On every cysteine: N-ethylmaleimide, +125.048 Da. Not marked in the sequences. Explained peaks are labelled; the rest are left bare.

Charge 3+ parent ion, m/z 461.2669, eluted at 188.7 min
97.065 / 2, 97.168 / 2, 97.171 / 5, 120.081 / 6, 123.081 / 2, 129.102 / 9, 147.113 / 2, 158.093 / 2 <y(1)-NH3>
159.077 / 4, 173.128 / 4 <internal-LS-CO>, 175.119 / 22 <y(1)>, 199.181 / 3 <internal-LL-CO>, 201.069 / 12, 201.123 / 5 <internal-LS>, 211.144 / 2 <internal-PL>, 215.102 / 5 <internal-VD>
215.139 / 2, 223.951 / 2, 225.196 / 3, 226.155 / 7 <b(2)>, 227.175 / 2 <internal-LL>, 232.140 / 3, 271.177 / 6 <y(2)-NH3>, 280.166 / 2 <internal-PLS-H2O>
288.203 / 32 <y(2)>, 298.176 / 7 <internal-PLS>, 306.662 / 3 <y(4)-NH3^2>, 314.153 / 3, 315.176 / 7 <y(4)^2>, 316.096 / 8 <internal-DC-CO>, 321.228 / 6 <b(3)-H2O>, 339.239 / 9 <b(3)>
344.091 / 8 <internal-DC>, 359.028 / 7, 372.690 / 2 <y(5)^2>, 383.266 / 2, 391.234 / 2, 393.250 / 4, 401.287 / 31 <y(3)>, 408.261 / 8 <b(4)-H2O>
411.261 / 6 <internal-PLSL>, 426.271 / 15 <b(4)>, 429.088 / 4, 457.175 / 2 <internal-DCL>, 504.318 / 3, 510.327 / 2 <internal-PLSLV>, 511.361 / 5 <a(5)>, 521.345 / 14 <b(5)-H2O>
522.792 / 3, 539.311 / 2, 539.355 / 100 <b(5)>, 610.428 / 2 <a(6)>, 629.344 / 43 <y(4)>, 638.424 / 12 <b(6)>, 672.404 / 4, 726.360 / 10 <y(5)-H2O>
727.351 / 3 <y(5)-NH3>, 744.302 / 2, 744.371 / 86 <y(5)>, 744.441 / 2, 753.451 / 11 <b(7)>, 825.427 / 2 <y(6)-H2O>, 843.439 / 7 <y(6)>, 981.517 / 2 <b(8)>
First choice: KPLSLVDCLLR - 0.99
Modifications: only the fixed ones
Molecular formula: C62H108N16O17S
Bond coverage: 9 of 10
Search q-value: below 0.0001
Organism: Drosophila melanogaster

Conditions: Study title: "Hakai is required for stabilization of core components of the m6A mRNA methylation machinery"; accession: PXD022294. Organism(s): Drosophila melanogaster. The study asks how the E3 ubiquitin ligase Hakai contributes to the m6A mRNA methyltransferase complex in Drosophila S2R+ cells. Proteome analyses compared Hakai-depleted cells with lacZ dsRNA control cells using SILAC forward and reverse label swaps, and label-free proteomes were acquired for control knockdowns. The sample: strain: S2R+; material: cells; genotype: control knockdown (lacZ dsRNA). The protease used was trypsin. The spectra come from Q Exactive Plus, and fragmentation was by HCD.